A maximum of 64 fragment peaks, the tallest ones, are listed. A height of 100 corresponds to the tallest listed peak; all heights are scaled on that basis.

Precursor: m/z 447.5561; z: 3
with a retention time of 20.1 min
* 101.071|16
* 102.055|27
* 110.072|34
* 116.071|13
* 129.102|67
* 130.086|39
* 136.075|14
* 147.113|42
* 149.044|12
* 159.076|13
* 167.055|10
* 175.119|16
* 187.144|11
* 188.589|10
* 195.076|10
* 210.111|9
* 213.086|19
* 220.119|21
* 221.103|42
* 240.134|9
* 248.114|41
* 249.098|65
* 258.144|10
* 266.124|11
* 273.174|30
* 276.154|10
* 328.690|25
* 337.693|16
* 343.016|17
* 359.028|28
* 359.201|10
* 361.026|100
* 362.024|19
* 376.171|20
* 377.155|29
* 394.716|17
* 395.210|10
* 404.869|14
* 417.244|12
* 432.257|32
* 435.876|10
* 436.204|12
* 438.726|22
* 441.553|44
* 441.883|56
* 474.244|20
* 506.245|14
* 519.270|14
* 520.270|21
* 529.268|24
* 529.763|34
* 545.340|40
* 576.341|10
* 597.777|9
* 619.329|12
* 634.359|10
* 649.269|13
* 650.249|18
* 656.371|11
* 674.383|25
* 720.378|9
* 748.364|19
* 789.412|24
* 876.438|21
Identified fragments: 101.071 = a1, 102.055 = imm. E, 110.072 = imm. H, 129.102 = y1-H2O, 130.086 = y1-NH3, 147.113 = y1, 159.076 = internal AS, 188.589 = b3-H2O 2+, 248.114 = b2-H2O, 249.098 = b2-NH3, 258.144 = y2-H2O, 266.124 = b2, 273.174 = y4 2+, 276.154 = y2, 328.690 = y5-H2O 2+, 337.693 = y5 2+, 376.171 = b3-H2O, 377.155 = b3-NH3, 395.210 = y6 2+, 404.869 = y10 3+, 432.257 = y3, 438.726 = y7 2+, 441.553 = parent-H2O 3+, 441.883 = parent-NH3 3+, 474.244 = y8 2+, 529.268 = y9-H2O 2+, 529.763 = y9-NH3 2+, 545.340 = y4, 597.777 = b10 2+, 649.269 = b6-H2O, 650.249 = b6-NH3, 656.371 = y5-H2O, 674.383 = y5, 789.412 = y6, 876.438 = y7
Possible sequences:
#1 QHQASDEIREK	99%
Modified residues: none
Cleavages seen: 10 of 10
Source protein: Spectrin beta chain, erythrocytic (Sptb, P15508)

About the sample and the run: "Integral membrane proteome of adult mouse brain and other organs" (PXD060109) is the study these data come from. Taxonomy: Mus musculus. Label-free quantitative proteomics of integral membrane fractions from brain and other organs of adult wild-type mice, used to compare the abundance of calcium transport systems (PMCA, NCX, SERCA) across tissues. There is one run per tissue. Recorded for this sample: genotype: wild type; material: lung; extract: integral membrane fraction (carbonate-extracted); time: adult. Digested with trypsin.